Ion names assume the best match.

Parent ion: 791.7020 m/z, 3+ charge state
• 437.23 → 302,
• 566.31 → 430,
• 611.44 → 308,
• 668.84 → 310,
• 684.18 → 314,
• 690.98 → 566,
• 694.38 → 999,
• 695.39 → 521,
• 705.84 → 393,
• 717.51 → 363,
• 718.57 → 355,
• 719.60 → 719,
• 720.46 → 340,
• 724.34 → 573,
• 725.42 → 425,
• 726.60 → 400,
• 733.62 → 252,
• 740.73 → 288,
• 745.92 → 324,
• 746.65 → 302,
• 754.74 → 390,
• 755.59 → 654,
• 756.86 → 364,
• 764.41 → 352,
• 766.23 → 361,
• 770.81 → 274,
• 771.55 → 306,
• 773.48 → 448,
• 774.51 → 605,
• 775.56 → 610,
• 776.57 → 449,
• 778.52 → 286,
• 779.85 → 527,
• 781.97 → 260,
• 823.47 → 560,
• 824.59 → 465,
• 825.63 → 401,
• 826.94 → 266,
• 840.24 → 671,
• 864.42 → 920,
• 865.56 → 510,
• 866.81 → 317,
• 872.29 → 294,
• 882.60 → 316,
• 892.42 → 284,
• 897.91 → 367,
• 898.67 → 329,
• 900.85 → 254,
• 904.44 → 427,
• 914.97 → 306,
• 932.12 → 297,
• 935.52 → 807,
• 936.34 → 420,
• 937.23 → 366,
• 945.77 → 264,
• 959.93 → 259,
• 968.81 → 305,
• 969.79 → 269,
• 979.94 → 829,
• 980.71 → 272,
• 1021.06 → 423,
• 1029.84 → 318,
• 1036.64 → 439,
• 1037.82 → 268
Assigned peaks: 437.23 (y3) | 566.31 (y4) | 668.84 (y12 2+) | 694.38 (y5) | 695.39 (y5 iso1) | 719.60 (b13 2+) | 724.34 (b6) | 775.56 (y14 2+) | 823.47 (b7) | 840.24 (b16 2+) | 864.42 (y7) | 865.56 (y7 iso1) | 935.52 (y8) | 936.34 (y8 iso1) | 945.77 (y17 2+) | 968.81 (b18 2+) | 1036.64 (b9) | 1037.82 (b9 iso1)
Top candidate: DGFYQIVNVQSDAAAVQEFDR via the M+1 peak (speculative); else DGFYQIVNVQ[+0.9840]SDAAAVQEFDR (speculative); else DGFYQIVN[+0.9840]VQSDAAAVQEFDR (speculative)
Observed mass: 2372.084 Da (M+1 peak)

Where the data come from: Organism of origin: Bacillus subtilis subsp. subtilis str. 168. Sample details: strain: 168 trp+; material: cells (intracellular proteins); extract: Arg-C digest; method: LTQ Orbitrap Elite, CID. Acquired with CID fragmentation. Fragment masses are of low resolution, good to about 0.5 m/z.